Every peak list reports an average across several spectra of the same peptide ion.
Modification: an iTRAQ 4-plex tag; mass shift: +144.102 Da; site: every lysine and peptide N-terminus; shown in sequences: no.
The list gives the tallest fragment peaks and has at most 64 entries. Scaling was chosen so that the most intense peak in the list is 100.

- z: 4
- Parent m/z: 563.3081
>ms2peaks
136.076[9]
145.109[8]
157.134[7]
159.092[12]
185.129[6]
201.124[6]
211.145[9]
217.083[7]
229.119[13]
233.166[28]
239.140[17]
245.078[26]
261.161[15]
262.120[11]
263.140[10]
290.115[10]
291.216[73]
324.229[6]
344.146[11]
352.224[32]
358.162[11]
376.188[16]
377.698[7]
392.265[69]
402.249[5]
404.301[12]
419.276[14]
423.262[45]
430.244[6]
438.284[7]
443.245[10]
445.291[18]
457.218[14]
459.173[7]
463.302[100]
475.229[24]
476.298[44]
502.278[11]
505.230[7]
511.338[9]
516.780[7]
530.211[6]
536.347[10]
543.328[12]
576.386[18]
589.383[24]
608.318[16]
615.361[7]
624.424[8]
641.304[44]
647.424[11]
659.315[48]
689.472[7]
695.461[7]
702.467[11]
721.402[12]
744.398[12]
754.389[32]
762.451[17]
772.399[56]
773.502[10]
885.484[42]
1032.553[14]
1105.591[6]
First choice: ENSPSIIFIDEVDAIATK (secure, 99%)
Backbone bonds with an ion: 12 of 17; Order not fixed by the main ion series: E1-S3, P4-S5, D10-V12
Fragment assignments:
- 291.216: y1
- 392.265: y2
- 463.302: y3
- 576.386: y4
- 647.424: y5
- 762.451: y6
- 1105.591: y9
- 475.229: b3
- 659.315: b5
- 772.399: b6
- 885.484: b7
- 1032.553: b8
- 445.291: y3-H2O
- 457.218: b3-H2O
- 641.304: b5-H2O
- 754.389: b6-H2O
- 744.398: a6
- 157.134: int AI-CO
- 185.129: int AI
- 201.124: int SI
- 217.083: int DE-CO
- 229.119: int ID
- 233.166: int IF-CO
- 245.078: int DE
- 261.161: int IF
- 344.146: int DEV
- 358.162: int IDE
- 376.188: int FID
- 459.173: int DEVD
- 505.230: int FIDE
- 145.109: tag ion

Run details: Species sampled: Plasmodium falciparum. Precursors were fragmented using HCD.